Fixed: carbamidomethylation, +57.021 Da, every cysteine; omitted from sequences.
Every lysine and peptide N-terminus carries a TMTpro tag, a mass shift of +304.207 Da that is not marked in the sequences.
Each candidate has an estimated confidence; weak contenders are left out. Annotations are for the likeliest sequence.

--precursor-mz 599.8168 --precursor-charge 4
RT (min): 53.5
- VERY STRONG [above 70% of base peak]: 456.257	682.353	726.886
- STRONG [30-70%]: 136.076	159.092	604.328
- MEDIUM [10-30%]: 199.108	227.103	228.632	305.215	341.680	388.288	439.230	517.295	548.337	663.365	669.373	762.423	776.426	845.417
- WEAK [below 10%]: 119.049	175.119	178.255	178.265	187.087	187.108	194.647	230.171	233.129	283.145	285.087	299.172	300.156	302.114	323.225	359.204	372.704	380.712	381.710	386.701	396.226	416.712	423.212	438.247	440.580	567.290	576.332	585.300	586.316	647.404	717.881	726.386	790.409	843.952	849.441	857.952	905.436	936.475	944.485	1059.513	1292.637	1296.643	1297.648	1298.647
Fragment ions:
  175.119 y_1
  359.204 y_3
  456.257 y_4
  228.632 y_4^2+
  585.300 y_5
  682.353 y_6
  341.680 y_6^2+
  845.417 y_7
  423.212 y_7^2+
  944.485 y_8
  1059.513 y_9
  517.295 b_2
  604.328 b_3
  790.409 b_4
  905.436 b_5
  669.373 b_6^2+
  726.886 b_7^2+
  776.426 b_8^2+
  857.952 b_9^2+
  438.247 y_4-H2O
  439.230 y_4-NH3
  567.290 y_5-H2O
  586.316 b_3-H2O
  717.881 b_7-H2O^2+
  849.441 b_9-NH3^2+
  576.332 a_3
  199.108 PE-CO internal
  227.103 PE internal
  302.114 WD internal
  548.337 DK internal
  647.404 KDV internal
  663.365 DKD internal
  136.076 immonium Y
  159.092 immonium W
  305.215 tag ion
Likeliest peptide: PDSWDKDVYPEPPSR
Confidence: confident, 99%
Modifications: only the fixed ones; Molecular formula: C96[13C]14H164N22[15N]4O33; Calculated mass: 2395.2305 Da; Error: +3.2 ppm; Explained intensity: 83%; Bond coverage: 12 of 14; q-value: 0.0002; From protein: NADH dehydrogenase [ubiquinone] 1 beta subcomplex subunit 10 (Ndufb10, Q9DCS9); Precursor neutral mass: 2395.238 Da

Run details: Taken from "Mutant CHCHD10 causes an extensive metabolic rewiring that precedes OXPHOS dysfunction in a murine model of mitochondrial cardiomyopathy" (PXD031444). Taxon: Mus musculus. Conditions of this sample: material: heart. Digestion was done with trypsin. Setup: Orbitrap Fusion Lumos, HCD.